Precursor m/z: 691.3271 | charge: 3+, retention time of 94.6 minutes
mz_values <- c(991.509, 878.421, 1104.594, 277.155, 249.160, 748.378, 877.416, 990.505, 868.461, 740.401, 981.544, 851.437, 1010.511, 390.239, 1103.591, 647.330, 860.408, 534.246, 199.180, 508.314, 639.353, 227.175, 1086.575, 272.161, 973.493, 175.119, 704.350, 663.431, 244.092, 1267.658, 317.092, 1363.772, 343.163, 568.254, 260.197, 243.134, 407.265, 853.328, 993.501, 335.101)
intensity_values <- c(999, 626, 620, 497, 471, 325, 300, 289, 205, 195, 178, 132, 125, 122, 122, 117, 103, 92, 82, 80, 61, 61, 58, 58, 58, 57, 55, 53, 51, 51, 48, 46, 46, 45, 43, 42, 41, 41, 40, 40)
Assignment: SSC[Carbamidomethyl]VEANEDVLQTMTFIK - 0.90
PTMs: carbamidomethylation on C3 | Molecular formula: C87H142N22O32S2 | Precursor mass error: -0.3 ppm | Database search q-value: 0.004
Peak assignments:
- y7, 868.46
- y6, 740.40
- y8, 981.54
- y7-NH3, 851.44
- y3-NH3, 390.24
- y4, 508.31
- y5, 639.35
- b3-H2O, 317.09
- y2, 260.20
- y3, 407.27
- b3, 335.10

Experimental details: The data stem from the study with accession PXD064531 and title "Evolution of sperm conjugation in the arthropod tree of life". Experimental condition: organism: Cuerna striata; material: spermatostyles (pooled from several males); extract: SDS-PAGE gel slice, in-gel tryptic digest; fraction: gel slice 4. Digested with trypsin. Instrument used: Orbitrap Fusion Lumos.